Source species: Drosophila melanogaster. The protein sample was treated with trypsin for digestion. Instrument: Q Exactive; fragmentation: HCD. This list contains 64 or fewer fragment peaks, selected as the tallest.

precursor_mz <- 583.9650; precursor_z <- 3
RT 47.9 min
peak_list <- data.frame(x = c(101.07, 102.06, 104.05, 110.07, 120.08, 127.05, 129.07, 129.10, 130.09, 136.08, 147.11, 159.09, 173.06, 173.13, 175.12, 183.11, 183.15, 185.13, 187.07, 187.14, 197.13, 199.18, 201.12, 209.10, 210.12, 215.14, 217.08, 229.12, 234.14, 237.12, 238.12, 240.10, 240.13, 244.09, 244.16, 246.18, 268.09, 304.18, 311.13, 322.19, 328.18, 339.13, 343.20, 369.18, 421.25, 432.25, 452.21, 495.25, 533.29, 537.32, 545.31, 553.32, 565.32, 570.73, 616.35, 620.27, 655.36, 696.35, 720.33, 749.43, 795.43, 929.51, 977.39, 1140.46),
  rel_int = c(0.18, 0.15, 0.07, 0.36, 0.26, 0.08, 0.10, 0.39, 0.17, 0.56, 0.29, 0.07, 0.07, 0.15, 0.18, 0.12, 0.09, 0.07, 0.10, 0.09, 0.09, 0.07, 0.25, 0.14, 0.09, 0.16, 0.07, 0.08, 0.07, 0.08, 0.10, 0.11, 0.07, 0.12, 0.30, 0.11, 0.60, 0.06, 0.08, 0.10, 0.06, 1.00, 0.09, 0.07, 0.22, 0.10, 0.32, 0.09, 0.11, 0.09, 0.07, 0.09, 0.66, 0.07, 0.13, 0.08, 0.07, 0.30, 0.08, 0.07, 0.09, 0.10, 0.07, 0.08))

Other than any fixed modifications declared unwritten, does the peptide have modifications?
No modifications to list.

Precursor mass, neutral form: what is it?
Subtract 1.00728 from the m/z and multiply the result by 3: 1748.873 Da.

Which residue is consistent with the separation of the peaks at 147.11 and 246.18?
Observed 99.07, residue mass 99.07, matched to valine (V).

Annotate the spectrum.
ion	m/z
immonium Q	101.07
immonium E	102.06
immonium H	110.07
y(1)-H2O	129.10
y(1)-NH3	130.09
immonium Y	136.08
y(1)	147.11
b(2)	209.10
internal AGD	244.09
y(2)	246.18
b(3)-H2O	304.18
b(3)	322.19
b(6)^2+	328.18
b(4)	421.25
y(4)	432.25
y(5)	533.29
b(6)	655.36
y(6)	696.35
y(7)	795.43

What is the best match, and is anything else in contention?
HALVYAGDQVYTGEVK (confidence 99%)